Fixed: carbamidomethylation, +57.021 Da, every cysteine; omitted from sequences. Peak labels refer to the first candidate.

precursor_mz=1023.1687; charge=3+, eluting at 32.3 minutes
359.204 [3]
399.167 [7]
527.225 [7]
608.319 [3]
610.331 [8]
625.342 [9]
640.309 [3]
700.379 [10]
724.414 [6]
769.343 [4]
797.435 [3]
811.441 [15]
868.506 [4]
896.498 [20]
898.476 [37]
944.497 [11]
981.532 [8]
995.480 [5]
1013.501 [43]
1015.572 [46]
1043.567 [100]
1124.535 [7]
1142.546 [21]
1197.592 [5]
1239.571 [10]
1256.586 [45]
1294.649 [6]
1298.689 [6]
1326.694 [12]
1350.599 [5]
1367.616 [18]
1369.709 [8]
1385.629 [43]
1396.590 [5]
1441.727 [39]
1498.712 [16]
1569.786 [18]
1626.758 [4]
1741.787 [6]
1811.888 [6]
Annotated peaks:
| m/z | ion |
|---|---|
| 359.204 | y3+ |
| 399.167 | int PWD |
| 527.225 | int PWDQ |
| 608.319 | y5-NH3+ |
| 625.342 | y5+ |
| 640.309 | int PWDQL |
| 700.379 | b6+ |
| 724.414 | y6+ |
| 797.435 | b7+ |
| 811.441 | y7+ |
| 898.476 | y8+ |
| 944.497 | b8+ |
| 995.480 | y9-H2O+ |
| 1013.501 | y9+ |
| 1015.572 | a9+ |
| 1043.567 | b9+ |
| 1124.535 | y10-H2O+ |
| 1142.546 | y10+ |
| 1239.571 | y11-NH3+ |
| 1256.586 | y11+ |
| 1326.694 | b11+ |
| 1367.616 | y12-H2O+ |
| 1385.629 | y12+ |
| 1441.727 | b12+ |
| 1498.712 | y13+ |
| 1569.786 | b13+ |
| 1626.758 | y14+ |
| 1741.787 | y15+ |
Shortlist: {"FPDALRPFVPWDQLENEDSSVH[Oxidation]ISPR": "70%"}

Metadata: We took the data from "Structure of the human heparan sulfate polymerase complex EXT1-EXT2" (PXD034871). The biological material was derived from Homo sapiens. The sample: strain: FreeStyle 293-F; material: purified recombinant protein complex (EXT1-EXT2); genotype: co-expression of N-terminally truncated EXT1 and EXT2 (His-tagged, secreted); extract: in-gel trypsin digest. Digestion protease: trypsin. Measurements were performed with Q Exactive as the instrument.